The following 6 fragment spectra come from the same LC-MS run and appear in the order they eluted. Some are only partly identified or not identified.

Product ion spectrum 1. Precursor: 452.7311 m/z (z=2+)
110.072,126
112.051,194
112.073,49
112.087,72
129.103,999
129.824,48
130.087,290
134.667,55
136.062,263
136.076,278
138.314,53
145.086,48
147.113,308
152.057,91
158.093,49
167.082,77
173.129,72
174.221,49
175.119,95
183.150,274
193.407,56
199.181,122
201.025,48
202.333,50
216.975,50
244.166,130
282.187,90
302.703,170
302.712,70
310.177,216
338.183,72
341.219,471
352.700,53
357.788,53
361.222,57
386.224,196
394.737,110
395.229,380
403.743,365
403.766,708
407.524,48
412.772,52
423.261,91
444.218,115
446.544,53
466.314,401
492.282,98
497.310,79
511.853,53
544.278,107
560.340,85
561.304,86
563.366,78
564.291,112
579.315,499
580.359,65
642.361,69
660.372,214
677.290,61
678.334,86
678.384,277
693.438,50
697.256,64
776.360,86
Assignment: KVSS[Phospho]IYK (confidence 0.90); else KVS[Phospho]SIYK (confidence 0.10)
These differ only in where the modification sits.
Ions assigned (best match):
147.113  y1
310.177  y2
423.261  y3
677.290  y5
776.360  y6
129.103  y1-H2O
130.087  y1-NH3
492.282  y4-H3PO4
579.315  y5-H3PO4
678.384  y6-H3PO4
497.310  b5-H3PO4
660.372  b6-H3PO4
403.743  precursor-H3PO4^2+
444.218  precursor-NH3^2+
136.076  immonium Y

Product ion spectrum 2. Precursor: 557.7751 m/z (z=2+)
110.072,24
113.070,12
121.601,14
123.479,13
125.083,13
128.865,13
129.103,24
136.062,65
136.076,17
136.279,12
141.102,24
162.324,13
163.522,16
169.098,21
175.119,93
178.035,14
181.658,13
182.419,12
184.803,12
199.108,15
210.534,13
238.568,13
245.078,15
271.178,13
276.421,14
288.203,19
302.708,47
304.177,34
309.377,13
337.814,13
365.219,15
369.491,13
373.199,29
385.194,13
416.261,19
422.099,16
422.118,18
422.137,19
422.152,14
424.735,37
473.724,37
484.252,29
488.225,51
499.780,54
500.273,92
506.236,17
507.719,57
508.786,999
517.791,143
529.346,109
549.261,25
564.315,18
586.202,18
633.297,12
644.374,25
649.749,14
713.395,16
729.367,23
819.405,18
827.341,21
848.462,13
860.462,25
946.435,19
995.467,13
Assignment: RFS[Phospho]DIQIR (confidence 0.99)
Ions assigned:
175.119  y1
288.203  y2
416.261  y3
529.346  y4
644.374  y5
304.177  b2
586.202  b4
827.341  b6
271.178  y2-NH3
713.395  y6-H3PO4
860.462  y7-H3PO4
373.199  b3-H3PO4
488.225  b4-H3PO4
729.367  b6-H3PO4
508.786  precursor-H3PO4^2+
549.261  precursor-NH3^2+

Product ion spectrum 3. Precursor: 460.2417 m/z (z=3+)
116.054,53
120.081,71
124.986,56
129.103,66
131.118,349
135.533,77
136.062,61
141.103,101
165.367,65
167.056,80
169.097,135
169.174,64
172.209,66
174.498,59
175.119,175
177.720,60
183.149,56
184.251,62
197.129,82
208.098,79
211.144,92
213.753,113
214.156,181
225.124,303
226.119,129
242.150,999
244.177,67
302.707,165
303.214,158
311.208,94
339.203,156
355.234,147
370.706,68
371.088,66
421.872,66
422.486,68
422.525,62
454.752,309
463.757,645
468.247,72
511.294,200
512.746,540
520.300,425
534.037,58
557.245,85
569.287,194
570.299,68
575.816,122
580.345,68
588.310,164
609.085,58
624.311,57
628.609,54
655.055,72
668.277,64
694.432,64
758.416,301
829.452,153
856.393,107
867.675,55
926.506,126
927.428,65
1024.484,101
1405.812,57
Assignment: LQLPAGLESS[Phospho]KR (confidence 0.70); else LQLPAGLES[Phospho]SKR (confidence 0.25)
These differ only in where the modification sits.
Ions assigned (best match):
175.119  y1
303.214  y2
557.245  y4
856.393  y7
927.428  y8
1024.484  y9
512.746  y9^2+
569.287  y10^2+
242.150  b2
355.234  b3
580.345  b6
588.310  y5-H3PO4
668.277  y5-H2O
758.416  y7-H3PO4
829.452  y8-H3PO4
926.506  y9-H3PO4
463.757  y9-H3PO4^2+
520.300  y10-H3PO4^2+
624.311  y11-H2O^2+
225.124  b2-NH3
214.156  a2
141.103  PA-CO internal
169.097  PA internal
183.149  LP-CO internal
211.144  LP internal
226.119  PAG internal
339.203  QLP internal
468.247  PAGLE internal

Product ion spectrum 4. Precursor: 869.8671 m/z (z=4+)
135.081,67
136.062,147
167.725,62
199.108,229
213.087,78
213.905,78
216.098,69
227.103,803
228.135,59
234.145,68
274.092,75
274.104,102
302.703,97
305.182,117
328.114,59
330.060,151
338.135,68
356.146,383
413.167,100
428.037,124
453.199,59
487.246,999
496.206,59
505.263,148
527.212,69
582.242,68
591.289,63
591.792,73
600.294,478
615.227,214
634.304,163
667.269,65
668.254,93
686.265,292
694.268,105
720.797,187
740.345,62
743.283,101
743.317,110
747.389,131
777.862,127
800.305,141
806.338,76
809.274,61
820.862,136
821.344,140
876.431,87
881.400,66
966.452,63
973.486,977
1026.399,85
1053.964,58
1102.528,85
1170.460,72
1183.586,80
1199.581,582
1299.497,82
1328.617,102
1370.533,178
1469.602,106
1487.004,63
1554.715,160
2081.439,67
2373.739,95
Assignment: ASDPDEAGGPEGSEAVQS[Phospho]GTPEEPEPELEAEASK (confidence 0.55); else ASDPDEAGGPEGSEAVQSGT[Phospho]PEEPEPELEAEASK (confidence 0.45)
These differ only in where the modification sits.
Ions assigned (best match):
234.145  y2
305.182  y3
505.263  y5
634.304  y6
747.389  y7
876.431  y8
973.486  y9
487.246  y9^2+
1102.528  y10
1199.581  y11
600.294  y11^2+
1328.617  y12
1554.715  y14
777.862  y14^2+
1053.964  y19^2+
274.104  b3
615.227  b6
686.265  b7
743.283  b8
800.305  b9
1026.399  b11
1170.460  b13
1299.497  b14
1370.533  b15
1469.602  b16
591.289  y11-H2O^2+
668.254  b7-H2O
199.108  TP internal
213.087  DP internal
227.103  PE internal
228.135  VQ internal
328.114  DPD internal
338.135  PEE-H2O internal
356.146  PEE internal
413.167  PDEA internal
453.199  PEEP internal
527.212  PDEAGG internal
582.242  PEEPE internal
591.792  y11-H2O^2+ isotope

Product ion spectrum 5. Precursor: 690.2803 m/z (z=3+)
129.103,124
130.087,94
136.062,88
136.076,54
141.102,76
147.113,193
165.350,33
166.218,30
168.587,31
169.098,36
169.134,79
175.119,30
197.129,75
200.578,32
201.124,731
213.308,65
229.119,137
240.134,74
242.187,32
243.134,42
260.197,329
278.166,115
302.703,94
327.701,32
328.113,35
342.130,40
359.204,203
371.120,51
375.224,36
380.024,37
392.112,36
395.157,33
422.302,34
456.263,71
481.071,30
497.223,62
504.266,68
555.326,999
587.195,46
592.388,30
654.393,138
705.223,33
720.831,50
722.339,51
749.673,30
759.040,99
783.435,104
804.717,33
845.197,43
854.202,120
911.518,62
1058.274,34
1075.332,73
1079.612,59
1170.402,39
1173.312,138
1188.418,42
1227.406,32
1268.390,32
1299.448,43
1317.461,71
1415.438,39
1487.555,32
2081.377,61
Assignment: GDSES[Phospho]EEDEDLEVPVPSR (confidence 0.45); else GDS[Phospho]ESEEDEDLEVPVPSR (confidence 0.40)
These differ only in where the modification sits.
Ions assigned (best match):
175.119  y1
359.204  y3
555.326  y5
278.166  y5^2+
654.393  y6
327.701  y6^2+
783.435  y7
1173.312  b10
1415.438  b12
371.120  b4-H2O
587.195  b6-H3PO4
1075.332  b10-H3PO4
1188.418  b11-H3PO4
1268.390  b11-H2O
1317.461  b12-H3PO4

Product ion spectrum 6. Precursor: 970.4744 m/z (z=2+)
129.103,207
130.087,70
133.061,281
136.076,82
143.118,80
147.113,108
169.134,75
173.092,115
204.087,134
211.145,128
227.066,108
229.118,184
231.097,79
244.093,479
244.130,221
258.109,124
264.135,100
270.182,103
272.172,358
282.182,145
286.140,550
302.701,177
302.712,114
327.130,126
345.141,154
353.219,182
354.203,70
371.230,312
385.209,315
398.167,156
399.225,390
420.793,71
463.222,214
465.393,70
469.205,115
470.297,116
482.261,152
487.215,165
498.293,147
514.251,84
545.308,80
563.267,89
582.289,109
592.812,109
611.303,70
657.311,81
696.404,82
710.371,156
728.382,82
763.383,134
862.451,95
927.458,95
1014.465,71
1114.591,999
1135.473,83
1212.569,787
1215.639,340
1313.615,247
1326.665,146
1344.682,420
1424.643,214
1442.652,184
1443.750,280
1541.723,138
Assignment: LDGLVETPTGYIES[Phospho]LPR (confidence 0.99)
Ions assigned:
272.172  y2
1014.465  y8
1212.569  y10
1313.615  y11
657.311  y11^2+
1442.652  y12
1541.723  y13
229.118  b2
286.140  b3
399.225  b4
498.293  b5
728.382  b7
696.404  y6-H3PO4
1114.591  y10-H3PO4
1215.639  y11-H3PO4
1344.682  y12-H3PO4
1424.643  y12-H2O
1443.750  y13-H3PO4
710.371  b7-H2O
371.230  a4
470.297  a5
211.145  LP internal
231.097  ET internal
270.182  GLV internal
385.209  DGLV internal
463.222  GYIE internal
136.076  immonium Y

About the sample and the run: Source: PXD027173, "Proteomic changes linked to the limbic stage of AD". Organism(s): Homo sapiens. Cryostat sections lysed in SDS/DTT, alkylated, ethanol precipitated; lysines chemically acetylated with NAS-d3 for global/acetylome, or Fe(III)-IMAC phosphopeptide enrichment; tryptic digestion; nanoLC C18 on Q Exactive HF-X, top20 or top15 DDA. Digestion: trypsin. How were the ions fragmented? By HCD.